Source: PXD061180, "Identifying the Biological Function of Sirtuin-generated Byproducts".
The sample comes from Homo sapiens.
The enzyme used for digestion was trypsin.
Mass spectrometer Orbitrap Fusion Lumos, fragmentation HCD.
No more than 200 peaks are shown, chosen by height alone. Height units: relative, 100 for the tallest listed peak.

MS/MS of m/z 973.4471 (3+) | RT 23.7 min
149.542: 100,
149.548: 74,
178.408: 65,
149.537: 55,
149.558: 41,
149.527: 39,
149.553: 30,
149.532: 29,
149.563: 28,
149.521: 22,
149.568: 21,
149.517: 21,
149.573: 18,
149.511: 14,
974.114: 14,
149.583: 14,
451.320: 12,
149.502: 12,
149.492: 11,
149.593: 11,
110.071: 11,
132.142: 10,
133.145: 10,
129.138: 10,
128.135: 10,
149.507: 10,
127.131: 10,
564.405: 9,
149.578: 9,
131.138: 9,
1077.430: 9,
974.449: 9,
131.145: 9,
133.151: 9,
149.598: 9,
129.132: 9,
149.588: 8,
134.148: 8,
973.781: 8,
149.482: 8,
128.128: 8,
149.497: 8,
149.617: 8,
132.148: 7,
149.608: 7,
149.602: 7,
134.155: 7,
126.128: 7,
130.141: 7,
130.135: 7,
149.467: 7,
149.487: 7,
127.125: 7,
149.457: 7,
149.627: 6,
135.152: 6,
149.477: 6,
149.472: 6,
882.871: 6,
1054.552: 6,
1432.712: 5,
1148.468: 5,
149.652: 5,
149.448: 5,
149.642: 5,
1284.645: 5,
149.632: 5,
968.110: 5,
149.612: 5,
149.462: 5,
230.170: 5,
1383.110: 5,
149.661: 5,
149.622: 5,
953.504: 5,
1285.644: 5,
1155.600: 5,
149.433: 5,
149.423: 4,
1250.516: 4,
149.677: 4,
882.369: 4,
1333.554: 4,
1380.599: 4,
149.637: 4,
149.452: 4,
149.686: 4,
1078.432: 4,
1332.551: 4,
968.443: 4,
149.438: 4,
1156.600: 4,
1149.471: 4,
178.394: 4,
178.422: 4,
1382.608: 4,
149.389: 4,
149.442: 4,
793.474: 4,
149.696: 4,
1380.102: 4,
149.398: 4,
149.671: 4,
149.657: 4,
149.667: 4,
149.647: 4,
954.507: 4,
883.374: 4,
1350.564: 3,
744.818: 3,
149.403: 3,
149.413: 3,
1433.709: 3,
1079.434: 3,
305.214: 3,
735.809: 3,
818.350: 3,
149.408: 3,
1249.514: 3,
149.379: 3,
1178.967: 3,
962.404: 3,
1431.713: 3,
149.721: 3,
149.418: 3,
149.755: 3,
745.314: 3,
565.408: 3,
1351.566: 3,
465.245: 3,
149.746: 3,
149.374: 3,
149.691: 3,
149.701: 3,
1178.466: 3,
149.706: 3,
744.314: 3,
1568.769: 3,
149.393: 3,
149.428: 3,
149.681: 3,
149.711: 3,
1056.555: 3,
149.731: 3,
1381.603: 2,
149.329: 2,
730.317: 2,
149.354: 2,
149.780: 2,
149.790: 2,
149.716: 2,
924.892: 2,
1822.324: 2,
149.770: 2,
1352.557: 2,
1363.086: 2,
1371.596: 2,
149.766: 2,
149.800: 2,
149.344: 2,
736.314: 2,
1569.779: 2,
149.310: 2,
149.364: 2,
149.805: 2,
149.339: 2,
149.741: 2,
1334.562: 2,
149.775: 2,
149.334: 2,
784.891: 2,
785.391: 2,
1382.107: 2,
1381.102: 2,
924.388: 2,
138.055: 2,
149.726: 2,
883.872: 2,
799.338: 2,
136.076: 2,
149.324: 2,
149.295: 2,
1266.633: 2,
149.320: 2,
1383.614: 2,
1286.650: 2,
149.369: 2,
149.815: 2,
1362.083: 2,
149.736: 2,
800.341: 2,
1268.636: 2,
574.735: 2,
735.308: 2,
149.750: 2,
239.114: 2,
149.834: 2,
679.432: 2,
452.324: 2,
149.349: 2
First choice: (tmtpro)-C(cam)SC(cam)SYDATTHFETTC(cam)NDIK(tmtpro) (prob. 0.90)
Modified residues: a TMTpro tag on the N-terminus, carbamidomethylation on C1, carbamidomethylation on C3, carbamidomethylation on C15 and a TMTpro tag on K19
Explained intensity: 24%
Bonds covered: 16 of 18
Protein match: Rab GDP dissociation inhibitor alpha (GDI1, P31150)
Position in protein: 400-418
Taxon: Homo sapiens
Annotation: y1 451.32 | imm. H 110.07 | reporter 132.14 | reporter 133.15 | reporter 129.14 | reporter 128.14 | reporter 127.13 | y2 564.41 | reporter 131.14 | b6 1077.43 | reporter 131.15 | reporter 133.15 | reporter 129.13 | reporter 134.15 | reporter 128.13 | reporter 132.15 | reporter 134.16 | reporter 126.13 | reporter 130.14 | reporter 130.14 | reporter 127.13 | reporter 135.15 | b12++ iso1 882.87 | y6 1054.55 | b7 1148.47 | y8 1284.65 | y5 953.50 | y8 iso1 1285.64 | y7 1155.60 | b8 iso1 1250.52 | b12++ 882.37 | b9-H2O iso1 1333.55 | b6 iso1 1078.43 | b9-H2O 1332.55 | y7 iso1 1156.60 | b7 iso1 1149.47 | y4 793.47 | y5 iso1 954.51 | b12++ iso2 883.37 | b9 1350.56 | b10++ iso1 744.82 | b6 iso2 1079.43 | cleaved tag 305.21 | b10-H2O++ iso1 735.81 | b8 1249.51 | b5 962.40 | y9 1431.71 | b10++ iso2 745.31 | y2 iso1 565.41 | b9 iso1 1351.57 | b1 465.25 | b10++ 744.31 | y10 1568.77 | b10-H2O++ iso2 736.31 | y10 iso1 1569.78 | b9-H2O iso2 1334.56 | y10++ 784.89 | y10++ iso1 785.39 | b12++ iso3 883.87 | b4 799.34 | imm. Y 136.08 | y8-H2O 1266.63 | y8 iso2 1286.65 | b4 iso1 800.34 | b10-H2O++ 735.31 | y3 679.43 | y1 iso1 452.32